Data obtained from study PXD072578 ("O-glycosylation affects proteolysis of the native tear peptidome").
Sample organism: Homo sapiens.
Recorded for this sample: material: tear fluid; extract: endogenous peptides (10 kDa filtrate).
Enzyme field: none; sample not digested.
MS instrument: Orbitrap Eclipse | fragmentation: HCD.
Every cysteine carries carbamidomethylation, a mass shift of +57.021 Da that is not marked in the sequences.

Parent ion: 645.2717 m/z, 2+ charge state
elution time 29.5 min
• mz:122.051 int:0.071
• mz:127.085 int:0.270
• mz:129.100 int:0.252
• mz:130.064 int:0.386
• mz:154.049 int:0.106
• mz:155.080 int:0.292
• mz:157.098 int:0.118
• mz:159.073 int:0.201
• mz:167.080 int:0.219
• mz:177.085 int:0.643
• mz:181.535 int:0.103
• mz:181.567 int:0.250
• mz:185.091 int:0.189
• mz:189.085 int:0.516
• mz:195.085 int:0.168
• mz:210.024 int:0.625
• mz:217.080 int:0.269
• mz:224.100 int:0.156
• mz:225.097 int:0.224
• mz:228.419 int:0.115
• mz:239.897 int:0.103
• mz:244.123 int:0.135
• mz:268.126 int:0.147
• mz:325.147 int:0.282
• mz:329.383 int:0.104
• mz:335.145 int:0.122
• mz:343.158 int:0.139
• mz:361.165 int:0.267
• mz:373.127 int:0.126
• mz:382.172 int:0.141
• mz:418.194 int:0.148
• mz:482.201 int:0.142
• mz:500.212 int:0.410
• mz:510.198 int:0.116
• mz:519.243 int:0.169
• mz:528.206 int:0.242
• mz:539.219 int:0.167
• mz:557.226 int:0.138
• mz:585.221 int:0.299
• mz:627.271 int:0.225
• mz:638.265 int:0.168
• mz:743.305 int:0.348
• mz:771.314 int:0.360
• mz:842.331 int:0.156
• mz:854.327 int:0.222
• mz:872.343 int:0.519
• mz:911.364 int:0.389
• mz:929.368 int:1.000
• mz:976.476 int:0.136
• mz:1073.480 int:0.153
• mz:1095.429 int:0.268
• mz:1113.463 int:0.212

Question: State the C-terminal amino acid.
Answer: G, that is, glycine.

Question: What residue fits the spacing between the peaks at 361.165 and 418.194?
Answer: A gap of 57.029 fits glycine (G), residue mass 57.021.

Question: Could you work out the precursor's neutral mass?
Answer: Neutral mass: 1288.529 Da; formula: (m/z − 1.00728) × 2.

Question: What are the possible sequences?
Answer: SESSHGWTGPSTG
Est. probability: 99%

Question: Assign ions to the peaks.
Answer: int(GP-CO) (127.085) | int(GP) (155.080) | int(PS-CO) (157.098) | y2-H2O (159.073) | int(PS-H2O) (167.080) | y2 (177.085) | int(PS) (185.091) | a2 (189.085) | int(HG) (195.085) | b2 (217.080) | int(SH) (225.097) | y4-H2O (343.158) | y4 (361.165) | b4-H2O (373.127) | y5 (418.194) | b5-H2O (510.198) | y6 (519.243) | b5 (528.206) | b11++ (557.226) | b6 (585.221) | a7 (743.305) | b7 (771.314) | b8-H2O (854.327) | b8 (872.343) | b9-H2O (911.364) | b9 (929.368) | y11 (1073.480) | b11-H2O (1095.429) | b11 (1113.463)

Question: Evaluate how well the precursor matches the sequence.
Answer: With a calculated m/z of 645.2733, the error comes to -2.4 ppm.

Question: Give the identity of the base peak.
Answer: At m/z 929.368 the ion is b9, which denotes the first 9 residues (SESSHGWTG), charge 1+.